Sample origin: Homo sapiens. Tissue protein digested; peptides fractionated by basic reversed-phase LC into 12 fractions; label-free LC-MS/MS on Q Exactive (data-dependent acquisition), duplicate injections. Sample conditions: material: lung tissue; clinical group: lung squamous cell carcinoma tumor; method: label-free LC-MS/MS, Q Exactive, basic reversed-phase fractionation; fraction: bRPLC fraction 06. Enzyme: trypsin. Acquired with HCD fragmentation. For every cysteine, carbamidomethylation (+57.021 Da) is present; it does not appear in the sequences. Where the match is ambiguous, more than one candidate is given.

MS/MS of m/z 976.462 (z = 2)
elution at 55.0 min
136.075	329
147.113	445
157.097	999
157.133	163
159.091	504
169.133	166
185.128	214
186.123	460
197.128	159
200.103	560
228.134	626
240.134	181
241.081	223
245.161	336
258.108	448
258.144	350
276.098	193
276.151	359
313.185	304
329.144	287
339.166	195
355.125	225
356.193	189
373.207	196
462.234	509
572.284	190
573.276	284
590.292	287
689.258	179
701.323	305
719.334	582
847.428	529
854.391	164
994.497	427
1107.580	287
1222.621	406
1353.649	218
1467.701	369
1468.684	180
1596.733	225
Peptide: [+43.0058]-LAQENMDLFKEQWEK - 0.99
Mods: carbamylation on the N-terminus
Formula: C86H130N22O28S
Calculated mass: 1950.9146 Da
Matched intensity: 68%
Order not fixed by the main ion series: M6-D7
Annotated peaks:
136.075	329 (none)
147.113	445 (y1)
157.097	999 (b1)
157.133	163 (none)
159.091	504 (W immonium)
169.133	166 (none)
185.128	214 (none)
186.123	460 (none)
197.128	159 (none)
200.103	560 (internal AQ)
228.134	626 (b2)
240.134	181 (none)
241.081	223 (none)
245.161	336 (none)
258.108	448 (internal QE)
258.144	350 (y2-18)
276.098	193 (none)
276.151	359 (y2)
313.185	304 (none)
329.144	287 (internal AQE)
339.166	195 (b3-17)
355.125	225 (none)
356.193	189 (b3)
373.207	196 (none)
462.234	509 (y3)
572.284	190 (y4-18)
573.276	284 (none)
590.292	287 (y4)
689.258	179 (none)
701.323	305 (y5-18)
719.334	582 (y5)
847.428	529 (y6)
854.391	164 (y13-17^2)
994.497	427 (y7)
1107.580	287 (y8)
1222.621	406 (none)
1353.649	218 (y10)
1467.701	369 (y11)
1468.684	180 (none)
1596.733	225 (y12)